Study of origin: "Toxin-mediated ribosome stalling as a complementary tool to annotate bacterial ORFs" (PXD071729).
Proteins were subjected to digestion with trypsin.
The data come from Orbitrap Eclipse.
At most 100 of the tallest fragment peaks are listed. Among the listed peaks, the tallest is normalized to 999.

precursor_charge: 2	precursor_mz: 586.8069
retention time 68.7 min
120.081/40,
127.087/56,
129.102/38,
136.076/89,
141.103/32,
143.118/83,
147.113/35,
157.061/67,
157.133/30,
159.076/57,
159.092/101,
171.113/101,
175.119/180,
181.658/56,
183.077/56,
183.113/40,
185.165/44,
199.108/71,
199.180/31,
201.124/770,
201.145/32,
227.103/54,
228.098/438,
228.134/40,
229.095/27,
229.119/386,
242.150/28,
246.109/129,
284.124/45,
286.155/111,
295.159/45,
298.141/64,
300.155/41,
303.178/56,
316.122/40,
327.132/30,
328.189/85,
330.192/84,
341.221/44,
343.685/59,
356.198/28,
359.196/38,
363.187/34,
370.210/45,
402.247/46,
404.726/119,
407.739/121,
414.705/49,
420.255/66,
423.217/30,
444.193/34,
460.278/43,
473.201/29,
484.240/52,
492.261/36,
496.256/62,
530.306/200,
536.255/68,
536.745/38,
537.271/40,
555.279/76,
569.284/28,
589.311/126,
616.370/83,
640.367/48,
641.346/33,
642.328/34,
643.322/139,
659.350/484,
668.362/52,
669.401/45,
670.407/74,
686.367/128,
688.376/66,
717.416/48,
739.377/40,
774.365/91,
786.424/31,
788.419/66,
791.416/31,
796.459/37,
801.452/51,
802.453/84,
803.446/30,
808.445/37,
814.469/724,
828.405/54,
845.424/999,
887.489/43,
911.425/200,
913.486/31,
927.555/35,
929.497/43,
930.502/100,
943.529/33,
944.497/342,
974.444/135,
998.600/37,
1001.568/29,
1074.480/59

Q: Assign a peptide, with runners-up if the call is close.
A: DIVWEQVQR
Certainty: confident

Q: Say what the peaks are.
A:
175.119: y(1)
303.178: y(2)
402.247: y(3)
530.306: y(4)
659.350: y(5)
845.424: y(6)
423.217: y(6)²⁺
944.497: y(7)
229.119: b(2)
328.189: b(3)
286.155: y(2)-NH3
828.405: y(6)-NH3
414.705: y(6)-NH3²⁺
496.256: b(4)-H2O
201.124: a(2)
228.134: internal QV
159.092: immonium W
Likely co-fragmented peptide: SSALPTGVEALK/2 at m/z 586.83, with y(1) 147.113, b(3) 246.109, b(4) 359.196, y(4) 460.278, y(6) 616.370, y(7) 717.416, y(8) 814.469, y(9) 927.555